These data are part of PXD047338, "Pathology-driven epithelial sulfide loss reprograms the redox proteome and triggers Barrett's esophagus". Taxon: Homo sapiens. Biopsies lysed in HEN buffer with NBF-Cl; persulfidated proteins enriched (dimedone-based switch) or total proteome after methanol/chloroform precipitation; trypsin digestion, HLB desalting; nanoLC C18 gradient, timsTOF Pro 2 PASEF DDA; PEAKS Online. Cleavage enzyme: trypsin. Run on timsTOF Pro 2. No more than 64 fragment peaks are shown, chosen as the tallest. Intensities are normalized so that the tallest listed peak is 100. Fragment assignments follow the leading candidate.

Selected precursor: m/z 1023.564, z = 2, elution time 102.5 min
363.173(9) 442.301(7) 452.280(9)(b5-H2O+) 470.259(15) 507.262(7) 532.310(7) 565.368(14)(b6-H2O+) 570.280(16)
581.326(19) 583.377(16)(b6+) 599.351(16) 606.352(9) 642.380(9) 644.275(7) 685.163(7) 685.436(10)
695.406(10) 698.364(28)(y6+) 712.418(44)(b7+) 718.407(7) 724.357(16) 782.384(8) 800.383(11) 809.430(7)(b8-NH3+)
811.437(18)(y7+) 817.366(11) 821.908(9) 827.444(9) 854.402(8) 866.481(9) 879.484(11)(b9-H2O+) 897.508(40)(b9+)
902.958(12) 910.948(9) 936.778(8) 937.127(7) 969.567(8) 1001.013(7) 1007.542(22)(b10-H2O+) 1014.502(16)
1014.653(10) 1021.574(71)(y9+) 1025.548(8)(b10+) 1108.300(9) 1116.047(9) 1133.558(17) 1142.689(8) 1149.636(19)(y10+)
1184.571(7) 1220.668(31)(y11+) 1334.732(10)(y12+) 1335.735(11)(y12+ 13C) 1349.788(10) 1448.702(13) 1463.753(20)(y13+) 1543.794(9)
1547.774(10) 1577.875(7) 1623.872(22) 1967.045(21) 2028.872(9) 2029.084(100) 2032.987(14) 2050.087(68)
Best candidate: IIAATIENAQPILQID[-18.0106]NAR 0.35